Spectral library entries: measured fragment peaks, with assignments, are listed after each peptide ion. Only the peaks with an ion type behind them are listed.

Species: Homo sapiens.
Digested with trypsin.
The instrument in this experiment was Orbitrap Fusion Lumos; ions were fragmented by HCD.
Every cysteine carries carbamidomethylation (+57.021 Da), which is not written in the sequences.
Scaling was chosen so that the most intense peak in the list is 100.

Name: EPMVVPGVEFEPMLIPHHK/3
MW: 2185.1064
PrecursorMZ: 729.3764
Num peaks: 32
110.072 15 imm(H)
120.081 56 imm(F)
129.103 9 y1-H2O
209.094 9 b2-H2O
254.151 21 int VPG
266.163 15 y2-H2O
284.172 36 y2
340.134 79 b3-H2O
342.184 11 int PML
372.180 14 int PHH
383.193 42 int PGVE
421.233 12 y3
439.201 36 b4-H2O
457.215 10 b4
486.778 13 y8++
500.278 10 y4-H2O
518.286 100 y4
530.264 14 int PGVEF
538.272 11 b5-H2O
556.283 13 b5
631.362 12 y5
659.306 29 int PGVEFE
744.455 10 y6
809.419 7 b8
815.936 13 y14++
875.495 7 y7
938.463 9 b9
972.546 67 y8
1083.578 7 y9-H2O
1101.590 8 y9
1248.664 10 y10
1377.691 9 y11
Probability correct: 0.99